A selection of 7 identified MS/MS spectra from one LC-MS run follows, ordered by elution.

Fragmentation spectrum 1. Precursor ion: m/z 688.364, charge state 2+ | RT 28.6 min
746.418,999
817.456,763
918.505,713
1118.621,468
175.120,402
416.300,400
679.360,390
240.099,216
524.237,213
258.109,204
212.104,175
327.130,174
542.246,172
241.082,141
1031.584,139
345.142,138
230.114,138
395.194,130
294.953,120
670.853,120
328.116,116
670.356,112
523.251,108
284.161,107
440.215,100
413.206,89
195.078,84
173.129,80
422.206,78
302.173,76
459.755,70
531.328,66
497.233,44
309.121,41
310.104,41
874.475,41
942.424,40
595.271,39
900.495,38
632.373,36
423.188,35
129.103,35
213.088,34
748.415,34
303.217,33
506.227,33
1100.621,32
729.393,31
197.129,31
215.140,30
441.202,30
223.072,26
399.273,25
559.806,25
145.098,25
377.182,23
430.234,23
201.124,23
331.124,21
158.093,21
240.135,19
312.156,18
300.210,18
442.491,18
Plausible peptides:
1. QESLTAGGTDLKR (confidence 99%)
Molecular formula: C56H98N18O22
Calculated mass: 1374.7103 Da
Organism: Homo sapiens
Peaks accounted for: 175.120 y1+, 303.217 y2+, 416.300 y3+, 531.328 y4+, 632.373 y5+, 746.418 y7+, 817.456 y8+, 918.505 y9+, 459.755 y9++, 1031.584 y10+, 1118.621 y11+, 258.109 b2+, 345.142 b3+, 158.093 y1-NH3+, 399.273 y3-NH3+, 729.393 y7-NH3+, 900.495 y9-H2O+, 1100.621 y11-H2O+, 240.099 b2-H2O+, 241.082 b2-NH3+, 327.130 b3-H2O+, 328.116 b3-NH3+, 440.215 b4-H2O+, 441.202 b4-NH3+, 542.246 b5-NH3+, 942.424 b10-H2O+, 230.114 a2+, 679.360 parent-H2O++, 173.129 internal SL-CO, 197.129 internal LT-H2O, 201.124 internal SL, 215.140 internal LT, 284.161 internal SLT-H2O, 302.173 internal SLT, 331.124 internal GGTD

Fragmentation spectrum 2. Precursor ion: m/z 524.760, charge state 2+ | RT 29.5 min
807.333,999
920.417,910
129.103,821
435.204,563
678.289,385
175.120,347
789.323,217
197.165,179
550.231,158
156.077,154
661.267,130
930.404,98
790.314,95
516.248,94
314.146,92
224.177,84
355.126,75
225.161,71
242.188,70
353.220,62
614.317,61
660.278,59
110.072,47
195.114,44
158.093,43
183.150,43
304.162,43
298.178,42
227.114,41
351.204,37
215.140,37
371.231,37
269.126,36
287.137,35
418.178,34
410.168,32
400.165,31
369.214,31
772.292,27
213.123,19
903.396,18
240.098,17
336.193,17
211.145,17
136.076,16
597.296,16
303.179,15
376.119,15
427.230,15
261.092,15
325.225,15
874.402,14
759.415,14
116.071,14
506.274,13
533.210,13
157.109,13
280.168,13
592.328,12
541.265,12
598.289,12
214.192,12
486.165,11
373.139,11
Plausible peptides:
1. KLEQDMER (confidence 99%)
Molecular formula: C42H73N13O16S
Calculated mass: 1047.5019 Da
Organism: Homo sapiens
Peaks accounted for: 175.120 y1+, 304.162 y2+, 435.204 y3+, 550.231 y4+, 678.289 y5+, 807.333 y6+, 920.417 y7+, 242.188 b2+, 371.231 b3+, 614.317 b5+, 874.402 b7+, 157.109 y1-H2O+, 158.093 y1-NH3+, 287.137 y2-NH3+, 418.178 y3-NH3+, 660.278 y5-H2O+, 661.267 y5-NH3+, 789.323 y6-H2O+, 790.314 y6-NH3+, 903.396 y7-NH3+, 224.177 b2-H2O+, 225.161 b2-NH3+, 353.220 b3-H2O+, 597.296 b5-NH3+, 214.192 a2+, 516.248 parent-NH3++, 261.092 internal ME, 355.126 internal EQD-H2O, 373.139 internal EQD, 376.119 internal DME

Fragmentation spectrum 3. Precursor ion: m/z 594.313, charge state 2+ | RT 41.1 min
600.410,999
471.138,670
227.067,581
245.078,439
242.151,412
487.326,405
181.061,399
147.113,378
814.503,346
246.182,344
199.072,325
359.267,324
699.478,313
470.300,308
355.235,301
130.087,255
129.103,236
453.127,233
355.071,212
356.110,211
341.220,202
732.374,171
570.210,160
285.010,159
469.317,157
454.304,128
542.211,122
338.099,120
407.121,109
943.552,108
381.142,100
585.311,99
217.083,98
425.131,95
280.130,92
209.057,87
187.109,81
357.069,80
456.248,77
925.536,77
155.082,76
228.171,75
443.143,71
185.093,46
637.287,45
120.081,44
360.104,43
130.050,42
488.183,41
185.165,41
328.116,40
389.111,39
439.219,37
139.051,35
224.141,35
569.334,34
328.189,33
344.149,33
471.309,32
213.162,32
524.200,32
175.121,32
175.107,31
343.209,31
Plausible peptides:
1. EDEDVIQIVK (confidence 99%)
Molecular formula: C51H86N12O20
Calculated mass: 1186.6081 Da
Organism: Homo sapiens
Peaks accounted for: 147.113 y1+, 246.182 y2+, 359.267 y3+, 487.326 y4+, 600.410 y5+, 699.478 y6+, 814.503 y7+, 943.552 y8+, 245.078 b2+, 129.103 y1-H2O+, 130.087 y1-NH3+, 228.171 y2-H2O+, 469.317 y4-H2O+, 470.300 y4-NH3+, 925.536 y8-H2O+, 227.067 b2-H2O+, 356.110 b3-H2O+, 471.138 b4-H2O+, 570.210 b5-H2O+, 217.083 a2+, 585.311 parent-H2O++, 185.165 internal VI-CO, 213.162 internal VI, 242.151 internal IQ, 328.189 internal DVI, 341.220 internal VIQ, 344.149 internal EDV, 355.235 internal IQI, 360.104 internal DED, 454.304 internal VIQI, 456.248 internal DVIQ

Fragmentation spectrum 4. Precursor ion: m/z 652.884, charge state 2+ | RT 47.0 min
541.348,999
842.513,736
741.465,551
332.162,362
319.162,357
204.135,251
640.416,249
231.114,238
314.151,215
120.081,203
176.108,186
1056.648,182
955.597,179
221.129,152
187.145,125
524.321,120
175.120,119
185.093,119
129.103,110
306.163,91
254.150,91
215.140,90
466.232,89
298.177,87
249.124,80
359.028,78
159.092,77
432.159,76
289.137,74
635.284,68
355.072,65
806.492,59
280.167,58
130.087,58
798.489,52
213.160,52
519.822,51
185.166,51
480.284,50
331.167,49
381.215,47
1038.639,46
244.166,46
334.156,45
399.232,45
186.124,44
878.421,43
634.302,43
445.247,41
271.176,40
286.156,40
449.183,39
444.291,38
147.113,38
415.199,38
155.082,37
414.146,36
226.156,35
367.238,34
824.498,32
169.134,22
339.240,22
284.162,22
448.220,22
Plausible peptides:
1. FTTLTTVPGVIR (confidence 99%)
Molecular formula: C60H101N15O17
Calculated mass: 1303.7500 Da
Organism: Homo sapiens
Peaks accounted for: 175.120 y1+, 444.291 y4+, 541.348 y5+, 640.416 y6+, 741.465 y7+, 842.513 y8+, 955.597 y9+, 1056.648 y10+, 249.124 b2+, 271.176 y2-NH3+, 524.321 y5-NH3+, 824.498 y8-H2O+, 1038.639 y10-H2O+, 519.822 y10-H2O++, 231.114 b2-H2O+, 332.162 b3-H2O+, 445.247 b4-H2O+, 221.129 a2+, 155.082 internal PG, 185.166 internal VI-CO, 187.145 internal TL-CO, 213.160 internal VI, 215.140 internal TL, 254.150 internal VPG, 280.167 internal TVP-H2O, 298.177 internal TVP, 367.238 internal PGVI, 120.081 imm(F)

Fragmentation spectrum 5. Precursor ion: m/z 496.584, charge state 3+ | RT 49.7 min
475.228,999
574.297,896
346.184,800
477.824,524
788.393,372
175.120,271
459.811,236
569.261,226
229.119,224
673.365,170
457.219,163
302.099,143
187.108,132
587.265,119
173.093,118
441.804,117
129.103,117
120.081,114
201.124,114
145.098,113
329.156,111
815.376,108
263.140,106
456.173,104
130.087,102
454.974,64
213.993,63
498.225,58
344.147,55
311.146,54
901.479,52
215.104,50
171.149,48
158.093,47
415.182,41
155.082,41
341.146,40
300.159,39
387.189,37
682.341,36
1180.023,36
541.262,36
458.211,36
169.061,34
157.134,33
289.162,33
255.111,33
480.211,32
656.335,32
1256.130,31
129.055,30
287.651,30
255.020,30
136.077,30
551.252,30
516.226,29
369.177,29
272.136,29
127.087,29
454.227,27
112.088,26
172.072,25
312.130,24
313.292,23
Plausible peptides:
1. ATADDLIDVVEGNR (confidence 99%)
Molecular formula: C61H102N18O25
Calculated mass: 1486.7264 Da
Organism: Homo sapiens
Peaks accounted for: 175.120 y1+, 289.162 y2+, 346.184 y3+, 475.228 y4+, 574.297 y5+, 287.651 y5++, 673.365 y6+, 788.393 y7+, 901.479 y8+, 173.093 b2+, 587.265 b6+, 815.376 b8+, 158.093 y1-NH3+, 272.136 y2-NH3+, 329.156 y3-NH3+, 457.219 y4-H2O+, 656.335 y6-NH3+, 155.082 b2-H2O+, 341.146 b4-H2O+, 456.173 b5-H2O+, 569.261 b6-H2O+, 682.341 b7-H2O+, 145.098 a2+, 172.072 internal GN, 187.108 internal DV-CO, 201.124 internal DL-CO, 215.104 internal DV, 229.119 internal DL, 302.099 internal ADD, 344.147 internal DDL, 415.182 internal ADDL, 112.088 imm(R-NH3)

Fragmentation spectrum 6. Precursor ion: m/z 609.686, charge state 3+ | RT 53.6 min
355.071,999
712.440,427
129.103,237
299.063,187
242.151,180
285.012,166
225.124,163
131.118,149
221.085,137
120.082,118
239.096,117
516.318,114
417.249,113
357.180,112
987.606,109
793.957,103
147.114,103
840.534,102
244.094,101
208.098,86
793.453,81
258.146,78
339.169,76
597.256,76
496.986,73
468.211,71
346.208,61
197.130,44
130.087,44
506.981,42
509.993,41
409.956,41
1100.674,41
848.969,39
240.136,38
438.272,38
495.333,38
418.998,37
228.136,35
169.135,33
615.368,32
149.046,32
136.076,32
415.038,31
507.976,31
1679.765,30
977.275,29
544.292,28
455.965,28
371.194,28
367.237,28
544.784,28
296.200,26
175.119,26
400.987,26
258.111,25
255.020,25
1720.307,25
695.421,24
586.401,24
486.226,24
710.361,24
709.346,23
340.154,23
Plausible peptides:
1. LQELNELFKPVVAAQK (confidence 99%)
Molecular formula: C84H139N21O24
Calculated mass: 1826.0302 Da
Organism: Homo sapiens
Peaks accounted for: 147.114 y1+, 346.208 y3+, 417.249 y4+, 516.318 y5+, 712.440 y7+, 840.534 y8+, 987.606 y9+, 1100.674 y10+, 615.368 y11++, 793.453 y14++, 242.151 b2+, 371.194 b3+, 129.103 y1-H2O+, 130.087 y1-NH3+, 258.146 y2-NH3+, 695.421 y7-NH3+, 848.969 y15-NH3++, 225.124 b2-NH3+, 709.346 b6-H2O+, 296.200 internal PVV, 339.169 internal ELN-H2O, 357.180 internal ELN, 367.237 internal PVVA, 438.272 internal PVVAA, 120.082 imm(F), 793.957 y14++ 13C

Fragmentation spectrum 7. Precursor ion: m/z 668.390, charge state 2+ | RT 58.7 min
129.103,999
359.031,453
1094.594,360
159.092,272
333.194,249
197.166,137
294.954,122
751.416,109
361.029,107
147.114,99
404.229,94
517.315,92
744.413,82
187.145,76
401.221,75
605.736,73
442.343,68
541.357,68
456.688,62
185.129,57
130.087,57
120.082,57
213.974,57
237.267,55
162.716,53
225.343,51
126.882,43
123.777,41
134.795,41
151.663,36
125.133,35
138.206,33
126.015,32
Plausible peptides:
1. KITLESFLAWK (confidence 99%)
Molecular formula: C65H102N14O16
Calculated mass: 1334.7598 Da
Organism: Homo sapiens
Peaks accounted for: 147.114 y1+, 333.194 y2+, 404.229 y3+, 517.315 y4+, 751.416 y6+, 1094.594 y9+, 129.103 y1-H2O+, 130.087 y1-NH3+, 120.082 imm(F), 159.092 imm(W)

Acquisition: Taxon: Homo sapiens. Fragmented by HCD.